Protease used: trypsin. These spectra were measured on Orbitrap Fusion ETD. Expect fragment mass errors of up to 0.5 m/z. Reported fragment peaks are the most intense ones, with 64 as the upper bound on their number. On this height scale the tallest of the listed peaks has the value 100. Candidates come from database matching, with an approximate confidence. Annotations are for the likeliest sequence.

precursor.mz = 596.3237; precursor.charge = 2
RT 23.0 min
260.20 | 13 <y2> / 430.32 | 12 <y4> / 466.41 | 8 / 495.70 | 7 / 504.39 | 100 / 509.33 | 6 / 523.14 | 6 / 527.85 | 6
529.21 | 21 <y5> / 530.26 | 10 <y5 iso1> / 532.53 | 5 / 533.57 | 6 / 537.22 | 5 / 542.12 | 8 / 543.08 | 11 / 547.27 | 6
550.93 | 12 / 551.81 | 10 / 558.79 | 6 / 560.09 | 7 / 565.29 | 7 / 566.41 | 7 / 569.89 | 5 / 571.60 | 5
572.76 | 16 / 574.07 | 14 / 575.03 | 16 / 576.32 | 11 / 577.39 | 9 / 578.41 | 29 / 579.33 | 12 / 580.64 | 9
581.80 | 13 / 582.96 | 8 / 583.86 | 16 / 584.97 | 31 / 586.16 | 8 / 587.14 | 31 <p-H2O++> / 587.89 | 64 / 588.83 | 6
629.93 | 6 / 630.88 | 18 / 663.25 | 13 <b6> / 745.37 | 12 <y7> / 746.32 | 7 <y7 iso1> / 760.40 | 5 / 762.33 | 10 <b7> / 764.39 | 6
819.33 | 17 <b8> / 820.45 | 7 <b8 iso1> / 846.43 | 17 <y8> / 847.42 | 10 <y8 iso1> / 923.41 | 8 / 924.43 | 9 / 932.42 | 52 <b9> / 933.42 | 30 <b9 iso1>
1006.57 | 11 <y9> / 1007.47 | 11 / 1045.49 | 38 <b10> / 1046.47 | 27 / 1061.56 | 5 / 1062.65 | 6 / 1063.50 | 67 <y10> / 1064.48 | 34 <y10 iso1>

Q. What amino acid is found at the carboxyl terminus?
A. K, lysine.

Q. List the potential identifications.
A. KGC(+57.02)TSEVGLLK
Probability correct: 99%
Alternatives: none close

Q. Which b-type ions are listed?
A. b6, b7, b8, b9 and b10.

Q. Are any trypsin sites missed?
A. n = 1; after K1.

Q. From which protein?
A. Transmembrane protein 45A (Tmem45a, Q60774), residues 251 to 261.